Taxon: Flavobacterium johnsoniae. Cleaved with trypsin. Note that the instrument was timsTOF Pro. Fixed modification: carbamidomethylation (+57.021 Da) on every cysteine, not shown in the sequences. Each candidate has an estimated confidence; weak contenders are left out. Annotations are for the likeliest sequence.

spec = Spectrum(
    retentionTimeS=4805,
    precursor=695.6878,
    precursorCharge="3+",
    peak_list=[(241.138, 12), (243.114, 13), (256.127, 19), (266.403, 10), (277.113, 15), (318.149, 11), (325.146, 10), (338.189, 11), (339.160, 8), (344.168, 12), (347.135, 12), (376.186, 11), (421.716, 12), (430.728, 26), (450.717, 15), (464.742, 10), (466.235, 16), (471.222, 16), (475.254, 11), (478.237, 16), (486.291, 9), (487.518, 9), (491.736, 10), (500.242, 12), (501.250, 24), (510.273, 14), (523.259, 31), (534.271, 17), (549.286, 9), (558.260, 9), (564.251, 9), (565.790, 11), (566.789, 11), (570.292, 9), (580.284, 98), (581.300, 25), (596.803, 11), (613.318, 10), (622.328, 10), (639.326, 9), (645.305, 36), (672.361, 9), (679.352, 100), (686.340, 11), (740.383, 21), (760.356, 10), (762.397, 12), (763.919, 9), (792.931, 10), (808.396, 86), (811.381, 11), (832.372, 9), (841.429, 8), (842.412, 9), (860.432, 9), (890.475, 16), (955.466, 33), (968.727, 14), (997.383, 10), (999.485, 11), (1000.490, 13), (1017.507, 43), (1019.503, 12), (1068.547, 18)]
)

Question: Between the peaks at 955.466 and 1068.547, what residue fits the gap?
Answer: The observed gap, 113.081, agrees with the residue mass of leucine or isoleucine (L/I), 113.084.

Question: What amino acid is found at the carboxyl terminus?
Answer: R (arginine).

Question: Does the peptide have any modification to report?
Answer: None.

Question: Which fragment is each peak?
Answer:
466.235 y3
523.259 y4
580.284 y5
679.352 y6
808.396 y7
955.466 y8
478.237 y8++
1068.547 y9
570.292 y10++
347.135 b3
645.305 b6
1017.507 b10
740.383 b7-H2O
841.429 b8-H2O
842.412 b8-NH3
999.485 b10-H2O
1000.490 b10-NH3
376.186 internal FEV

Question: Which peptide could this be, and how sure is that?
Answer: VCSLGQITSALFEVGGQYR - 99%

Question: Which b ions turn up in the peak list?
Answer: b3, b6 and b10.

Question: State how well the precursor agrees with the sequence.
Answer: Error in ppm: +2.6 (calculated m/z 695.6860).